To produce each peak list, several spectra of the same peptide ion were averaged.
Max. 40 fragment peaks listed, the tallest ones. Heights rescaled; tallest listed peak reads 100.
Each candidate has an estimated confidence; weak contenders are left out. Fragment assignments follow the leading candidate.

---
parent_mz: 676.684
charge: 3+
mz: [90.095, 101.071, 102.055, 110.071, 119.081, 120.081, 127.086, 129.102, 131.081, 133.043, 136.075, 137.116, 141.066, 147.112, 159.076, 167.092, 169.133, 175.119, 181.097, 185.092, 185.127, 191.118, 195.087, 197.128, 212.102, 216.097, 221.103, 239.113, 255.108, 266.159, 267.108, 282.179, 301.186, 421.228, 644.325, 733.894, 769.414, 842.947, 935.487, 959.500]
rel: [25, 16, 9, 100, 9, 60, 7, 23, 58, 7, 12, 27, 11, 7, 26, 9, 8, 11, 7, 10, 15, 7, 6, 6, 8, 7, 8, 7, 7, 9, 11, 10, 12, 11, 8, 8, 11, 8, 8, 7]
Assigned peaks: 421.228 y3, 959.500 y9, 733.894 y13++, 769.414 y14++, 842.947 y15++, 935.487 y18++, 159.076 b2, 216.097 b3, 137.116 y1-H2O, 266.159 y2-H2O, 141.066 b2-H2O, 255.108 b4-H2O, 131.081 a2, 169.133 int PV-CO, 197.128 int PV, 221.103 int TH-H2O, 239.113 int TH, 267.108 int HE, 102.055 E immonium, 110.071 H immonium, 120.081 F immonium
Sequence: SAGGAFANINR(+10.01)PVSGPTHEK(+8.01) (prob. 90%)
Calculated monoisotopic mass: 2027.0304 Da; From protein: Disulfide-bond oxidoreductase YghU (yghU, Q46845); Position in protein: 17-36; Organism: Escherichia coli; Residues whose order the peaks leave open: S1-A2, G4-A5, N8-R11, P12-T17, H18-K20

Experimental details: The biological material was derived from Escherichia coli. The technique used to fragment the peptides was HCD.